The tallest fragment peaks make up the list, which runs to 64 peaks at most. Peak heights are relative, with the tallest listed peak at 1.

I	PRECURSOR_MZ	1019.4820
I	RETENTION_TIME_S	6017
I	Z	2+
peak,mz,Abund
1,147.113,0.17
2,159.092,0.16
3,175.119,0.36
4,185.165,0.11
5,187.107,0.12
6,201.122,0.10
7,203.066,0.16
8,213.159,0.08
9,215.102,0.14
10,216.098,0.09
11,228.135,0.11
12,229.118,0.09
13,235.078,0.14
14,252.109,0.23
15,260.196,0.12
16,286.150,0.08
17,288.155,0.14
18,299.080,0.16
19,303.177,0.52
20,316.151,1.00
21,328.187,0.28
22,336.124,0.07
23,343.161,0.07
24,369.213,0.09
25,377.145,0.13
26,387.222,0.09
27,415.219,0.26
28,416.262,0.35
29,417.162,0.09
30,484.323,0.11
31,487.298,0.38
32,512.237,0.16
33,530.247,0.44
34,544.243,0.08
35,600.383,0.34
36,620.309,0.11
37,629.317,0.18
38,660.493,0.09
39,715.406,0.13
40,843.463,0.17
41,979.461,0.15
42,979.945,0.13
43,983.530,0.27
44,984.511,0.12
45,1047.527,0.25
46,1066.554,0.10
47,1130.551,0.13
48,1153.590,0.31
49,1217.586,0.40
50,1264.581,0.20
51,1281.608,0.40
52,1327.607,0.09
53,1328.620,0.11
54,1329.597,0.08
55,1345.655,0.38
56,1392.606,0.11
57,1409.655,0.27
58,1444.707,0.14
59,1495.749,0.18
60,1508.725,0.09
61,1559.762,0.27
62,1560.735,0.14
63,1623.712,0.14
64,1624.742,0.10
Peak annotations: 175.119 = y(1), 185.165 = int(LV-CO), 187.107 = int(VD-CO), 201.122 = int(DL-CO), 203.066 = b(2), 213.159 = int(LV), 215.102 = int(VD), 216.098 = int(QS), 228.135 = int(VQ), 229.118 = int(DL), 286.150 = y(2)-NH3, 288.155 = a(3), 303.177 = y(2), 316.151 = b(3), 328.187 = int(DLV), 343.161 = int(DVQ), 387.222 = a(4), 415.219 = b(4), 416.262 = y(3), 487.298 = y(4), 512.237 = b(5)-H2O, 530.247 = b(5), 600.383 = y(5), 629.317 = b(6), 715.406 = y(6), 843.463 = y(7), 983.530 = y(9)-CH4SO, 1047.527 = y(9), 1217.586 = y(11)-CH4SO, 1264.581 = y(11)-NH3, 1281.608 = y(11), 1345.655 = y(12)-CH4SO, 1392.606 = y(12)-NH3, 1409.655 = y(12), 1508.725 = y(13)
Sequence: SDLVDVQSM(ox)GM(ox)QDLAIQR
Certainty: 99%
Chemical formula: C82H140N24O32S2 | Theoretical neutral mass: 2036.9507 Da | Bond coverage: 14 of 17

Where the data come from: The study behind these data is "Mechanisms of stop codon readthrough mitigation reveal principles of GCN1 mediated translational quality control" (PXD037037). The study's record names Caenorhabditis elegans and Homo sapiens. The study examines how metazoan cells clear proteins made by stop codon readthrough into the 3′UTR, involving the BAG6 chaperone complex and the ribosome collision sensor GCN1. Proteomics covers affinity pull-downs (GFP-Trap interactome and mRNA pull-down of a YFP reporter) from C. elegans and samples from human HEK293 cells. For digestion, trypsin was used. Run on Q Exactive HF, fragmented with HCD.